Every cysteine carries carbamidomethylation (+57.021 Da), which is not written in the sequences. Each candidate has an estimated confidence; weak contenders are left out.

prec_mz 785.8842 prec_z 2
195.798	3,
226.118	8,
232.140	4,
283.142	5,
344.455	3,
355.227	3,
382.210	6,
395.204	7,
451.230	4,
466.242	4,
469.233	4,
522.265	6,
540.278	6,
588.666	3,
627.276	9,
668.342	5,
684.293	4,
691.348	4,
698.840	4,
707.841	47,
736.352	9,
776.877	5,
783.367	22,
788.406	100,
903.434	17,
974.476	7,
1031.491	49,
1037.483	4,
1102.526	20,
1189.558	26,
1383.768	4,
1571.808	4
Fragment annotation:
232.140 → y2
395.204 → y3
466.242 → y4
691.348 → y7
788.406 → y8
903.434 → y9
974.476 → y10
1031.491 → y11
1102.526 → y12
1189.558 → y13
707.841 → y15²⁺
736.352 → y16²⁺
382.210 → b4
540.278 → b6
668.342 → b8
783.367 → b9
698.840 → y15-H2O²⁺
451.230 → b5-H2O
522.265 → b6-H2O
776.877 → prec-H2O²⁺
226.118 → int. PQ
283.142 → int. GPQ
Leading candidate: VGPQSAGADPGPAAYGR
Confidence in the match: very strong, 99%
Not ruled out: none found
Modifications: none | Formula: C67H103N21O23 | Mass error: +0.2 ppm | Share of listed intensity explained: 90% | Bond coverage: 12 of 16 | Protein match: Acetophenone carboxylase gamma subunit (apc3, A0A0D8FV97) | Location: 347-363 | Taxon: Ferrimicrobium acidiphilum | Observed mass: 1569.754 Da

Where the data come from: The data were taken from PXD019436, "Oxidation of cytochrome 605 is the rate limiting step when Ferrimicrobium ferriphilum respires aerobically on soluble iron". Sample species: Ferrimicrobium acidiphilum DSM 19497. The sample: strain: DSM 19497; material: cells. Digestion protease: trypsin. Fragment spectra were generated by HCD and measured on Orbitrap Fusion.